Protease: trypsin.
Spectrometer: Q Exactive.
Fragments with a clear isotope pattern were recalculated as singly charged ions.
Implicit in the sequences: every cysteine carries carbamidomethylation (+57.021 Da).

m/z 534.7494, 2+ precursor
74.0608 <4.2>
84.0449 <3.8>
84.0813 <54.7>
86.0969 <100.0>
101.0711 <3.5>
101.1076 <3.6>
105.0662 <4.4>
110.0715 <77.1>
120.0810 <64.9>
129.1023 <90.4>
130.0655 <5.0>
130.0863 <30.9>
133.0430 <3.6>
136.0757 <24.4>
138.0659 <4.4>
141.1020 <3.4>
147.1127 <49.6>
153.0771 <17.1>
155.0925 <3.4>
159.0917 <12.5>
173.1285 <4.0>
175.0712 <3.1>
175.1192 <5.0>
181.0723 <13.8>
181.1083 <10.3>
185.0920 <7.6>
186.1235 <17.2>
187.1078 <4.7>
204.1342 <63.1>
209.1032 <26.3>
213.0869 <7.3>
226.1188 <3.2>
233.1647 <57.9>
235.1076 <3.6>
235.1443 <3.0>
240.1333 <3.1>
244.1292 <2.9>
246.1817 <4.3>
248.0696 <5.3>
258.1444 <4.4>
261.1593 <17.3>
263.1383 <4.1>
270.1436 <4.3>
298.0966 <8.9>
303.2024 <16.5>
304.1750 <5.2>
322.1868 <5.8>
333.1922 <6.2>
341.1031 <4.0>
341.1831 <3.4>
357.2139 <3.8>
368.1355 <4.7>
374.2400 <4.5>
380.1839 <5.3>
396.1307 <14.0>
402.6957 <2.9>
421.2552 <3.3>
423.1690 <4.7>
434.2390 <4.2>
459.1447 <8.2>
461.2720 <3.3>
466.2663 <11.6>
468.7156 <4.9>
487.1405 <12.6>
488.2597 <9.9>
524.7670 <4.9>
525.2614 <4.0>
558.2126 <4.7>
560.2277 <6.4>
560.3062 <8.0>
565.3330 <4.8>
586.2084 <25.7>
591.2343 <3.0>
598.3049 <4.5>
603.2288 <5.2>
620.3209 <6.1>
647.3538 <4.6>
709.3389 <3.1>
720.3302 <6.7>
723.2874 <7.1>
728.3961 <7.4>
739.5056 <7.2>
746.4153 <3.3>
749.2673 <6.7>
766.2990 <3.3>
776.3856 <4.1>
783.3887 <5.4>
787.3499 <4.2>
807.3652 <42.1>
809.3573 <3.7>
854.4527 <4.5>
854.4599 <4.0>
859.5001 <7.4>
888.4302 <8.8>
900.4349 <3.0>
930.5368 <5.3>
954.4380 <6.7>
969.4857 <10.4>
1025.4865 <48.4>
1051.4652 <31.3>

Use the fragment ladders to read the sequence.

Precursor (2+) at m/z 534.7494: neutral mass 1067.484 Da.

y ladder as read from the C-terminus, with water plus a proton (19.018) as the base:
y1 147.1127: +128.0949 = K
y2 204.1342: +57.0215 = G
y3 303.2024: +99.0682 = V
y4 466.2663: +163.0639 = Y
y5 565.3330: +99.0667 = V
y6 728.3961: +163.0631 = Y
y7 888.4302: +160.0341 = C(+57.02)
Subtract the last y ion from the whole peptide (MH+): 180.06 = H with the terminal +43.01

b ions read from the N-terminal end; the starting point is a proton (1.007):
b1 181.0723: +180.0650 = H with the terminal +43.01
b2 341.1031: +160.0308 = C(+57.02)
b4 603.2288: +262.1257 = a gap that may be V + Y (this step gives no order)
b5 766.2990: +163.0702 = Y
From the last b ion up to MH+ less water: 284.18 = a gap that may be K + R (this step gives no order)

The matched peptide reads (+43.01)-HCYVYVGK and has a calculated mass of 1067.486 Da.

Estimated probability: 0.90
Peak assignments: imm(K-NH3) at 84.0813; imm(K) at 101.1076; imm(H) at 110.0715; y1-H2O at 129.1023; y1-NH3 at 130.0863; imm(C(cam)) at 133.0430; imm(Y) at 136.0757; y1 at 147.1127; a1 at 153.0771; b1 at 181.0723; y2-H2O at 186.1235; y2-NH3 at 187.1078; y2 at 204.1342; y3 at 303.2024; b2 at 341.1031; int CYV at 423.1690; y4 at 466.2663; y5 at 565.3330; b4 at 603.2288; y6 at 728.3961; b5 at 766.2990; y7 at 888.4302